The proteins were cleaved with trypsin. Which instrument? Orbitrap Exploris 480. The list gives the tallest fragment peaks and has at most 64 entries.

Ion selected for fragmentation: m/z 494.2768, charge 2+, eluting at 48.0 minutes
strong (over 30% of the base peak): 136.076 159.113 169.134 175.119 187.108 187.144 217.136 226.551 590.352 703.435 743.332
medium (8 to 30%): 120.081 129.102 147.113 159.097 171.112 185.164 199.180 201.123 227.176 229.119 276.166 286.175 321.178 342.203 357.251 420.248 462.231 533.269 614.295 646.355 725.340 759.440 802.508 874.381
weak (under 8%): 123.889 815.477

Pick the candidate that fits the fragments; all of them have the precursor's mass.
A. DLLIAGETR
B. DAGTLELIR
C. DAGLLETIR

Selected: A, DLLIAGETR.

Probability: 0.99
Peak identities:
175.12: y1
201.12: a2
229.12: b2
276.17: y2
342.20: b3
462.23: y4
533.27: y5
646.36: y6
759.44: y7
Probably co-isolated: SVVLGIVSSK (2+), giving y1 147.11, b2 187.11, b3 286.18, y3 321.18, y4 420.25, y6 590.35, y7 703.44, y8 802.51